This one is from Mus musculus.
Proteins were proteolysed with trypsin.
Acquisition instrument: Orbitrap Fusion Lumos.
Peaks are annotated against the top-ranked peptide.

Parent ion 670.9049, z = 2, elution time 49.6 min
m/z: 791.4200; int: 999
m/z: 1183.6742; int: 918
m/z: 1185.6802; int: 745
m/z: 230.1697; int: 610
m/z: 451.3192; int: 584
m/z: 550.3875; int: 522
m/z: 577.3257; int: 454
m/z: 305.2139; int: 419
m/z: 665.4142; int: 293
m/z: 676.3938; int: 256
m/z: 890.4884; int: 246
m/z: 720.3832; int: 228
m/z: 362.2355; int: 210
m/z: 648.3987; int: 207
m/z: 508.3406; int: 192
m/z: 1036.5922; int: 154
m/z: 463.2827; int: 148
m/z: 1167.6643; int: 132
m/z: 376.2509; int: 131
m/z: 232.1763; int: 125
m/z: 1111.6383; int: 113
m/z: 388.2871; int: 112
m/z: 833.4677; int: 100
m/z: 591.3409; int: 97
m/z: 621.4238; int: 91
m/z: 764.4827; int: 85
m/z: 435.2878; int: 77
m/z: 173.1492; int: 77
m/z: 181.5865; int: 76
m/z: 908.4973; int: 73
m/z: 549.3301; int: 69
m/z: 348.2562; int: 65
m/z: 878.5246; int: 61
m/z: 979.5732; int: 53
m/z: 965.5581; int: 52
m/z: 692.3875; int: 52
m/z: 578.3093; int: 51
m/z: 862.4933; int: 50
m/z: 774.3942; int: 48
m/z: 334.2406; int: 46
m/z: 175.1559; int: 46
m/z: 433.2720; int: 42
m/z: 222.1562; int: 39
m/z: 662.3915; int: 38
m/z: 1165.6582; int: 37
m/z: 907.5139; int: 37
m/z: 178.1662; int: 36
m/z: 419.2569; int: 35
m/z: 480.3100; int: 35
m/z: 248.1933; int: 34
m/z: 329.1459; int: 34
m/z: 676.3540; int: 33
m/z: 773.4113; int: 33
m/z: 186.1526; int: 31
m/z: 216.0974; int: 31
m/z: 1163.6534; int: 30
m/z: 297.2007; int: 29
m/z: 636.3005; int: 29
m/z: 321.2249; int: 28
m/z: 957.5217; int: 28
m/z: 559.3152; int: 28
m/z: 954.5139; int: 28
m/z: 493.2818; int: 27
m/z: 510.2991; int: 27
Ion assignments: 451.3192 = y1 +K(+304.21); 550.3875 = y2 +V; 665.4142 = y3 +D; 764.4827 = y4 +V; 878.5246 = y5 +N; 979.5732 = y6 +T; 362.2355 = b1 +(+304.21)-G; 463.2827 = b2 +T; 577.3257 = b3 +N; 676.3938 = b4 +V; 791.4200 = b5 +D; 890.4884 = b6 +V; 559.3152 = b3-H2O; 773.4113 = b5-H2O; 774.3942 = b5-NH3; 334.2406 = a1; 435.2878 = a2; 549.3301 = a3; 648.3987 = a4; 862.4933 = a6; 662.3915 = precursor-NH3++; 216.0974 = int(TN); 329.1459 = int(NVD); 305.2139 = tag ion
Call: (+304.21)-GTNVDVK(+304.21)
Conf.: 99%
Modifications: a TMTpro tag on the N-terminus and a TMTpro tag on K7
Chemical formula: C46[13C]14H103N11[15N]4O18
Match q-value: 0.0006
Source protein: AHNAK nucleoprotein (Ahnak, E9Q616)
Location: 1931-1937